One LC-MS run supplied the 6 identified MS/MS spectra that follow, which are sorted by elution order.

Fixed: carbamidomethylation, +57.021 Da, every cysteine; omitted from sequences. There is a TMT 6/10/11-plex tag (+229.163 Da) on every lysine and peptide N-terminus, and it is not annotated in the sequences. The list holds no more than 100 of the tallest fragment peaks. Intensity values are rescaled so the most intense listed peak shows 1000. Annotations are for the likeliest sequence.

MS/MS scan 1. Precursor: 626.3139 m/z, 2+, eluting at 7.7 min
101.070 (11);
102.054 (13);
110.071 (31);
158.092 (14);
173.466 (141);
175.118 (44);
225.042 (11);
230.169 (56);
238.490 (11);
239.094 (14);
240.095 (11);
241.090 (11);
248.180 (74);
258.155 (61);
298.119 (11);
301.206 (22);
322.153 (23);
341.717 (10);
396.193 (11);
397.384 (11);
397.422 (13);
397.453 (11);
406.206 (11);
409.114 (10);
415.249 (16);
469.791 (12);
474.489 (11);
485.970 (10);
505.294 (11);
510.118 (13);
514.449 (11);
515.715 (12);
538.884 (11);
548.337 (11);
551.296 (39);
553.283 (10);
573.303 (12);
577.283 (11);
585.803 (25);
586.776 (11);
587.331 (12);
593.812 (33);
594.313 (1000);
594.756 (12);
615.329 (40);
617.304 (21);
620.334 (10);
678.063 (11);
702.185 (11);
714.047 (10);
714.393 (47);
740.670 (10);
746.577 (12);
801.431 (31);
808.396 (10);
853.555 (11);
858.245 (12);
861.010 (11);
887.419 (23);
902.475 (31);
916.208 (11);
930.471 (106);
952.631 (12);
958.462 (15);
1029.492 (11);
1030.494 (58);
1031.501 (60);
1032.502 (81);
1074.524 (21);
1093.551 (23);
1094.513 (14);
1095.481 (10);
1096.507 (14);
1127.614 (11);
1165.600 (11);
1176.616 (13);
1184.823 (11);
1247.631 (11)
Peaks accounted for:
175.118	y1
322.153	y2
301.206	b1
415.249	b2
615.329	b4
714.393	b5
801.431	b6
930.471	b7
158.092	y1-17
258.155	y2-64
887.419	y8-64
587.331	a4
902.475	a7
594.313	prec-64(2+)
617.304	prec-18(2+)
102.054	imm(E)
230.169	tag ion
Match: ANAEVSEM[+15.9949]R, probability 90%
Modified residues: oxidation on M8
Stretches of unproven order: A3-E4

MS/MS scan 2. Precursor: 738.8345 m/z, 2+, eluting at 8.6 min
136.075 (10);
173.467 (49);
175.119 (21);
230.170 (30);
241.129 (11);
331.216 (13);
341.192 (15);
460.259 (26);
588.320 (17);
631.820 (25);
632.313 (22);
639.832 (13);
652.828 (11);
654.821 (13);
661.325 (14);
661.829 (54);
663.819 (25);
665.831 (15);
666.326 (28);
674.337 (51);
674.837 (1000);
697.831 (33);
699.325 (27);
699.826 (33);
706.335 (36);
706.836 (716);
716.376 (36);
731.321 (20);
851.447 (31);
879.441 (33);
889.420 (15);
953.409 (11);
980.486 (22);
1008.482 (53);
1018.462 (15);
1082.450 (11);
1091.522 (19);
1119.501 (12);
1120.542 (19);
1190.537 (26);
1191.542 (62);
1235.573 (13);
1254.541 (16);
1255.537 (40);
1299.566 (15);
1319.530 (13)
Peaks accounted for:
175.119	y1
331.216	b1
460.259	b2
588.320	b3
716.376	b4
879.441	b5
1008.482	b6
953.409	y7-64
1082.450	y8-64
1091.522	b7-64
851.447	a5
980.486	a6
706.836	prec-64(2+)
136.075	imm(Y)
230.170	tag ion
Match: TEQQYEM[+15.9949]M[+15.9949]R, probability 90%
Modified residues: oxidation on M7 and oxidation on M8
Stretches of unproven order: none

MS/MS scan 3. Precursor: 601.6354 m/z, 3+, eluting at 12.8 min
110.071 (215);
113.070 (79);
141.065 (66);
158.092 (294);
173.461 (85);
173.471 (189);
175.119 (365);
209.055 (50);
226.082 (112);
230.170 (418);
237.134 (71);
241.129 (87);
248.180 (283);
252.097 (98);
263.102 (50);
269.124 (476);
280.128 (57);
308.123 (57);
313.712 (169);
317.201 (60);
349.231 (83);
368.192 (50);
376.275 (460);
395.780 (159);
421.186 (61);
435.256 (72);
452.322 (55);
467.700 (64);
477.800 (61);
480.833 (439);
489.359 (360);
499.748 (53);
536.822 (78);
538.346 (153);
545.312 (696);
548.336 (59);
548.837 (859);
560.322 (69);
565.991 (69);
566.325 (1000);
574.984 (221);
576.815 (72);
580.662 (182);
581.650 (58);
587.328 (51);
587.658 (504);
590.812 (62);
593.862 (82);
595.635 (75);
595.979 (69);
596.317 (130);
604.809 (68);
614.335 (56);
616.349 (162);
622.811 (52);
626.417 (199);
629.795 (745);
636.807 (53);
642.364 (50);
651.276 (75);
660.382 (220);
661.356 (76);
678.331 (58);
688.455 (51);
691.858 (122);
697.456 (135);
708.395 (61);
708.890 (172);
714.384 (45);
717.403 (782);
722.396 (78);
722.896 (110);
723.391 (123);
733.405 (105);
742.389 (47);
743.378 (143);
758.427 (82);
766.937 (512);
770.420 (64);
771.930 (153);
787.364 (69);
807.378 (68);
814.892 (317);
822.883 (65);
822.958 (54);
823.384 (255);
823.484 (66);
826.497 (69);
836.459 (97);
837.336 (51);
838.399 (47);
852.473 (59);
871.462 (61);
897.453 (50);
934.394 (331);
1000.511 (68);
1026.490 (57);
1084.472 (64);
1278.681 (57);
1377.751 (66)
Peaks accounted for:
175.119	y1
421.186	y3
651.276	y5
837.336	y7
934.394	y8
467.700	y8(2+)
629.795	y11(2+)
317.201	b1
545.312	b3
616.349	b4
435.256	b6(2+)
576.815	b9(2+)
691.858	b11(2+)
814.892	b13(2+)
158.092	y1-17
852.473	b6-17
595.635	prec-18(3+)
230.170	tag ion
Match: SLDAPRPGETEMDR, probability 99%
Modified residues: only the fixed ones
Stretches of unproven order: L2-D3, P5-R6, G8-E9, T10-E11, M12-D13

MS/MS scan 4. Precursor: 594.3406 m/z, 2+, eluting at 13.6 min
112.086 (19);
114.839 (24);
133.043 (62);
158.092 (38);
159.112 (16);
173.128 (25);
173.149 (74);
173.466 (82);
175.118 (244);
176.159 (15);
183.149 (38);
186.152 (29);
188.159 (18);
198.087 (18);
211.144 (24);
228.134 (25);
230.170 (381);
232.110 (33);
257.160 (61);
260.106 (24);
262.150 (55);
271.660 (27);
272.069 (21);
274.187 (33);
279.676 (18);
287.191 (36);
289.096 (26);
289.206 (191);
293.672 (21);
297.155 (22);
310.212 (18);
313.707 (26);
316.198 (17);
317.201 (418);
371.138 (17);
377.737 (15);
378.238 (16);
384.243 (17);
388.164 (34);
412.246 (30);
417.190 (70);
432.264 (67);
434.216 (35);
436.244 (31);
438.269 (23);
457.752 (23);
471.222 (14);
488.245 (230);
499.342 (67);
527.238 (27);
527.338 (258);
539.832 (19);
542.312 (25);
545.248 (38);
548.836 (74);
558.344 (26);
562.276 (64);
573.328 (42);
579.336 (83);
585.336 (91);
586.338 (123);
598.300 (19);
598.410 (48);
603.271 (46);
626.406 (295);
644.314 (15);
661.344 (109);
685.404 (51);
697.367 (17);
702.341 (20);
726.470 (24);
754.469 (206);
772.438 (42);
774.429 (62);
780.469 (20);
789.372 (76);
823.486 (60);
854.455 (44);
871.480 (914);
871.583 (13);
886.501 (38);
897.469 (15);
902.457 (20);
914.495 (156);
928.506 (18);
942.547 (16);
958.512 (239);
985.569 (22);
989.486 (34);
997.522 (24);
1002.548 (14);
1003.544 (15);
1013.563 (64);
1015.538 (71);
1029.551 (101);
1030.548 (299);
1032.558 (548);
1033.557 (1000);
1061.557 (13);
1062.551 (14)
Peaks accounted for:
175.118	y1
274.187	y2
434.216	y3
562.276	y4
661.344	y5
774.429	y6
871.480	y7
436.244	y7(2+)
317.201	b1
527.338	b3
626.406	b4
754.469	b5
914.495	b6
1013.563	b7
158.092	y1-17
257.160	y2-17
417.190	y3-17
545.248	y4-17
644.314	y5-17
854.455	y7-17
897.469	b6-17
289.206	a1
499.342	a3
598.410	a4
726.470	a5
886.501	a6
985.569	a7
585.336	prec-18(2+)
183.149	int PI-28
211.144	int PI
228.134	int VQ
232.110	int CV-28
260.106	int CV
289.096	int QC
310.212	int PIV
388.164	int VQC
438.269	int PIVQ
598.300	int PIVQC
697.367	int PIVQCV
112.086	imm(R-17)
133.043	imm(C(cam))
230.170	tag ion
Match: SPIVQCVR, probability 99%
Modified residues: only the fixed ones
Stretches of unproven order: none

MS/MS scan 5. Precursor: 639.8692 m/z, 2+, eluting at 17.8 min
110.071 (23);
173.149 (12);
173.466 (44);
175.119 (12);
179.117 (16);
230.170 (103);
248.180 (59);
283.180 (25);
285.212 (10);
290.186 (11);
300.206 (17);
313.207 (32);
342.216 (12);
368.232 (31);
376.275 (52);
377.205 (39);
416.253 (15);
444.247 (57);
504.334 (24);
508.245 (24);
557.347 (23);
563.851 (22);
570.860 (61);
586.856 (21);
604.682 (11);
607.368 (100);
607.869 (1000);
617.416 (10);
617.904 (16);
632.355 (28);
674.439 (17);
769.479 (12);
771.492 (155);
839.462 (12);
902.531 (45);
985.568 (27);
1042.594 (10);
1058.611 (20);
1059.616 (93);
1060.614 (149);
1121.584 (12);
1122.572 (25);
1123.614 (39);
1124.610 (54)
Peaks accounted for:
376.275	y1
504.334	y2
617.416	y3
674.439	y4
771.492	y5
902.531	y6
377.205	b1
508.245	b2
444.247	b2-64
839.462	b6-64
607.869	prec-64(2+)
230.170	tag ion
Match: M[+15.9949]MPGLQK, probability 90%
Modified residues: oxidation on M1
Stretches of unproven order: none

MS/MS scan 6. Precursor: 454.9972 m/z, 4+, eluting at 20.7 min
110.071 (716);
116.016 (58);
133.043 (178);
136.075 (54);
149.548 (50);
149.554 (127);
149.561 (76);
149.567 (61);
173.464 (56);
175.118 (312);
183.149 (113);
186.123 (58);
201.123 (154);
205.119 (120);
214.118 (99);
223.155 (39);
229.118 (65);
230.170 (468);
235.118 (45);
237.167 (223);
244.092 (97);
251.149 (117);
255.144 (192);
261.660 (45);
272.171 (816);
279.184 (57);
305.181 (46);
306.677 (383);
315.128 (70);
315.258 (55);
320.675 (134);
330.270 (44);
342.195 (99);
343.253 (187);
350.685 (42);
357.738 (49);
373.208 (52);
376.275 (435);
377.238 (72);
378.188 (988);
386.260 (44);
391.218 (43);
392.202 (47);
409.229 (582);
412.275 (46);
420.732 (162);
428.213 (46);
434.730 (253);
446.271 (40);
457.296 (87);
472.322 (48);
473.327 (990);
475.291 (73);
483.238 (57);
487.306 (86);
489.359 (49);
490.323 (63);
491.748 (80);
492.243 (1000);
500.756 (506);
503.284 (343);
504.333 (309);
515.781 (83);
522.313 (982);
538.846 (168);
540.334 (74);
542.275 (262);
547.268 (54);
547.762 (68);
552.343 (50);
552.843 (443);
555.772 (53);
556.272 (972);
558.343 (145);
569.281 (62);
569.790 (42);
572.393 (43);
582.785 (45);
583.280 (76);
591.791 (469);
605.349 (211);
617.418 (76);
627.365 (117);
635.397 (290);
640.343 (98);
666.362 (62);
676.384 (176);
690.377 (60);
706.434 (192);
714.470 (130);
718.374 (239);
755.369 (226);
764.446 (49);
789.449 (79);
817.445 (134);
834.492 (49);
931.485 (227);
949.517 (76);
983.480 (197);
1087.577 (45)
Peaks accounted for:
175.118	y1
272.171	y2
409.229	y3
205.119	y3(2+)
522.313	y4
261.660	y4(2+)
635.397	y5
706.434	y6
834.492	y7
949.517	y8
343.253	b1
503.284	b2
640.343	b3
320.675	b3(2+)
755.369	b4
378.188	b4(2+)
434.730	b5(2+)
983.480	b6
492.243	b6(2+)
556.272	b7(2+)
591.791	b8(2+)
255.144	y2-17
391.218	y3-18
392.202	y3-17
483.238	b6-18(2+)
547.268	b7-18(2+)
547.762	b7-17(2+)
582.785	b8-18(2+)
583.280	b8-17(2+)
315.258	a1
475.291	a2
201.123	int DI-28
223.155	int LH-28
229.118	int DI
235.118	int HP
244.092	int DQ
251.149	int LH
315.128	int DQA
428.213	int IDQA
110.071	imm(H)
133.043	imm(C(cam))
230.170	tag ion
Match: LCHDIDQAILHPR, probability 99%
Modified residues: only the fixed ones
Stretches of unproven order: none

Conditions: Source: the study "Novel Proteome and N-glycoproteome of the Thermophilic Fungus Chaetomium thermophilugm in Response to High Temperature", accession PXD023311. Sample: Thermochaetoides thermophila. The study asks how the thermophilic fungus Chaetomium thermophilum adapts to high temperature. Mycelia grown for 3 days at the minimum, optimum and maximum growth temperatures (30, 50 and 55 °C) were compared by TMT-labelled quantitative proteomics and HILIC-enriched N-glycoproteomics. Digestion: trypsin. MS instrument: Q Exactive Plus | fragmentation: HCD.